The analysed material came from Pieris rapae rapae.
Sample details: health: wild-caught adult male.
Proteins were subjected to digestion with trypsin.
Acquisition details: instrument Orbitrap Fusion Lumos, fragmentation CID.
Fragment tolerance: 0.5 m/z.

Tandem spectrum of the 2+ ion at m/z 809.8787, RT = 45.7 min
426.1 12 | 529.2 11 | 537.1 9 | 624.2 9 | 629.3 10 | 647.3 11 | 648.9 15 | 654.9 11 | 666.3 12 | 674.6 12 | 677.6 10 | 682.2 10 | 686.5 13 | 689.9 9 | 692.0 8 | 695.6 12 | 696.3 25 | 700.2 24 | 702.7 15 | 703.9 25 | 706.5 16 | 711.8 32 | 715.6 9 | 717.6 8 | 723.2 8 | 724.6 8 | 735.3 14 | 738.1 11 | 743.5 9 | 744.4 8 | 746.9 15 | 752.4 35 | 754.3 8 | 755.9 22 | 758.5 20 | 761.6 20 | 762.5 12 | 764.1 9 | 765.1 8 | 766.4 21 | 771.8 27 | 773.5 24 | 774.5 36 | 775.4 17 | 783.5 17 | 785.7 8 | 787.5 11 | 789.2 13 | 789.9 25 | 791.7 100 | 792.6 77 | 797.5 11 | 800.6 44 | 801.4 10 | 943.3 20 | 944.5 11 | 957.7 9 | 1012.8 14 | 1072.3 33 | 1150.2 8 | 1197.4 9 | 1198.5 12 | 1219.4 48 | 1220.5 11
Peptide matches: {"LTGKFETAAYDSC(cam)R": "very strong"}
Modified residues: carbamidomethylation on C13; Error: -1.8 ppm; Share of listed intensity explained: 18%; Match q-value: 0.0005; Residues the ladder does not order: L1-K4, T7-A9, D11-R14
Annotation:
426.1 12 "?" | 529.2 11 "b5-18" | 537.1 9 "y4" | 624.2 9 "?" | 629.3 10 "?" | 647.3 11 "?" | 648.9 15 "?" | 654.9 11 "?" | 666.3 12 "?" | 674.6 12 "?" | 677.6 10 "?" | 682.2 10 "?" | 686.5 13 "?" | 689.9 9 "?" | 692.0 8 "?" | 695.6 12 "?" | 696.3 25 "?" | 700.2 24 "y5" | 702.7 15 "?" | 703.9 25 "?" | 706.5 16 "?" | 711.8 32 "?" | 715.6 9 "?" | 717.6 8 "?" | 723.2 8 "?" | 724.6 8 "?" | 735.3 14 "?" | 738.1 11 "?" | 743.5 9 "?" | 744.4 8 "?" | 746.9 15 "?" | 752.4 35 "?" | 754.3 8 "y6-17" | 755.9 22 "?" | 758.5 20 "?" | 761.6 20 "?" | 762.5 12 "?" | 764.1 9 "?" | 765.1 8 "?" | 766.4 21 "?" | 771.8 27 "?" | 773.5 24 "?" | 774.5 36 "?" | 775.4 17 "?" | 783.5 17 "?" | 785.7 8 "?" | 787.5 11 "?" | 789.2 13 "?" | 789.9 25 "?" | 791.7 100 "?" | 792.6 77 "?" | 797.5 11 "?" | 800.6 44 "parent-18(2+)" | 801.4 10 "?" | 943.3 20 "y8" | 944.5 11 "?" | 957.7 9 "?" | 1012.8 14 "?" | 1072.3 33 "y9" | 1150.2 8 "?" | 1197.4 9 "?" | 1198.5 12 "?" | 1219.4 48 "y10" | 1220.5 11 "y10+i"